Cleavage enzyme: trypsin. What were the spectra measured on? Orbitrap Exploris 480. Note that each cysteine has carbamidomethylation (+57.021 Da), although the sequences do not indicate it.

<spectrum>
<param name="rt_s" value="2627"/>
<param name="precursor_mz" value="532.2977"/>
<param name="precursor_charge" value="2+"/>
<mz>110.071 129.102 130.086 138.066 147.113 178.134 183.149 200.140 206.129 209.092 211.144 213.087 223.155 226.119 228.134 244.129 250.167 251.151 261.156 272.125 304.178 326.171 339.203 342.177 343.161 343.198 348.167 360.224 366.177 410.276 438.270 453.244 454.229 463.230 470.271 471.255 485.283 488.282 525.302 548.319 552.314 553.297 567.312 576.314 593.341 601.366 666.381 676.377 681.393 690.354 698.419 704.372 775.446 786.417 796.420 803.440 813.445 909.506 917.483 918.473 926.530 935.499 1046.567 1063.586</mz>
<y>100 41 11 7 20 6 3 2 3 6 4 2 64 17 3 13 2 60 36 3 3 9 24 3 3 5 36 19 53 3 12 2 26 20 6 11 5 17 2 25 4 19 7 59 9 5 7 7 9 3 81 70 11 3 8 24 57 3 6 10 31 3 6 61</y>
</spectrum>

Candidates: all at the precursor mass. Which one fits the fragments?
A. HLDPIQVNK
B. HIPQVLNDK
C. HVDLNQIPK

A fits best.

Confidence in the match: high, 99%
What each peak is: Imm-H = 110.07, y1-H2O = 129.10, y1-NH3 = 130.09, y1 = 147.11, internal PI-CO = 183.15, internal QV-CO = 200.14, internal PI = 211.14, internal DP = 213.09, a2 = 223.16, internal QV = 228.13, y2-NH3 = 244.13, b2 = 251.15, y2 = 261.16, internal LDP = 326.17, internal PIQ = 339.20, internal QVN = 342.18, y3-NH3 = 343.20, b3-H2O = 348.17, y3 = 360.22, b3 = 366.18, internal PIQV = 438.27, internal DPIQ = 454.23, b4 = 463.23, y4-H2O = 470.27, y4-NH3 = 471.26, y4 = 488.28, a5 = 548.32, internal PIQVN = 552.31, b5 = 576.31, y5 = 601.37, a6 = 676.38, y6-NH3 = 681.39, y6 = 698.42, b6 = 704.37, a7 = 775.45, b7-NH3 = 786.42, y7-NH3 = 796.42, b7 = 803.44, y7 = 813.45, y8-NH3 = 909.51, b8 = 917.48, y8 = 926.53, prec = 1063.59